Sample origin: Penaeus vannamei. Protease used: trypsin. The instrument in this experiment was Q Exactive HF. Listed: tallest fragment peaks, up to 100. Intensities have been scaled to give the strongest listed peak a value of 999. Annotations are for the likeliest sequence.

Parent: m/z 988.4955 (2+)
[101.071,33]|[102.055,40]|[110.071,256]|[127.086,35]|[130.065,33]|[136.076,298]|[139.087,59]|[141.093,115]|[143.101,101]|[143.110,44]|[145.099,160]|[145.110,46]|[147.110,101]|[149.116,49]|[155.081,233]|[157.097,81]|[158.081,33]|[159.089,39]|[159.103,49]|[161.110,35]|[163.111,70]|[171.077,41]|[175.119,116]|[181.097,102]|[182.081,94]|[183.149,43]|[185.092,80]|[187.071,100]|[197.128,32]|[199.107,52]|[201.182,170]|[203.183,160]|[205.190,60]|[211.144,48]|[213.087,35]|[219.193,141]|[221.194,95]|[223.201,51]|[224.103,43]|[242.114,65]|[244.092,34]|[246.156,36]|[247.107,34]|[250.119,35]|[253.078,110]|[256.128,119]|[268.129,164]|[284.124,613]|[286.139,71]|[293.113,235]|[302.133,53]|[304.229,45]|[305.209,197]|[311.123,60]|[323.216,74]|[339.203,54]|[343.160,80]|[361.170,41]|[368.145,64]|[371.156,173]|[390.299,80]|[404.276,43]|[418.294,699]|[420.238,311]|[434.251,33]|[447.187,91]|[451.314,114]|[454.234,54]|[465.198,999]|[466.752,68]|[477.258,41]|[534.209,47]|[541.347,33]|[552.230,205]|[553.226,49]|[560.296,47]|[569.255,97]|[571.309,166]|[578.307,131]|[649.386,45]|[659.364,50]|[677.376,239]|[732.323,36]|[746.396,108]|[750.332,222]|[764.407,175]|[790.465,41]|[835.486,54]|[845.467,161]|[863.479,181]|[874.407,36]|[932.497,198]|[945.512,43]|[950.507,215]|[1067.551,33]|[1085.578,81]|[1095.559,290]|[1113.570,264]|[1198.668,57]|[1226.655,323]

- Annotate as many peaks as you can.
  182.081 [y1 +Y]; 311.123 [y2 +E]; 368.145 [y3 +G]; 465.198 [y4 +P]; 552.230 [y5 +S]; 750.332 [y7 +PT]; 420.238 [b1 +(itraq8)-D]; 477.258 [b2 +G]; 578.307 [b3 +T]; 677.376 [b4 +V]; 764.407 [b5 +S]; 863.479 [b6 +V]; 950.507 [b7 +S]; 1113.570 [b8 +Y]; 1226.655 [b9 +L]; 293.113 [y2-H2O]; 447.187 [y4-H2O]; 732.323 [y7-H2O]; 560.296 [b3-H2O]; 659.364 [b4-H2O]; 746.396 [b5-H2O]; 845.467 [b6-H2O]; 932.497 [b7-H2O]; 1095.559 [b8-H2O]; 649.386 [a4]; 835.486 [a6]; 1085.578 [a8]; 1198.668 [a9]; 127.086 [internal-PG-CO]; 155.081 [internal-PG]; 157.097 [internal-SP-CO]; 181.097 [internal-PT-H2O]; 183.149 [internal-LP-CO]; 185.092 [internal-SP]; 187.071 [internal-GE]; 199.107 [internal-PT]; 211.144 [internal-LP]; 224.103 [internal-SPG-H2O]; 242.114 [internal-SPG]; 268.129 [internal-PTS-H2O]; 284.124 [internal-PGE]; 286.139 [internal-PTS]; 343.160 [internal-TSPG]; 371.156 [internal-SPGE]; 569.255 [internal-PTSPGE]; 102.055 [immonium E]; 136.076 [immonium Y]

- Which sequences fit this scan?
  (itraq8)-DGTVSVSYLPTSPGEY - 0.99

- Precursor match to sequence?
  Calc. m/z 988.4937, error +1.8 ppm.

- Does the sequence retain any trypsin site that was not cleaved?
  Missed cleavages: none.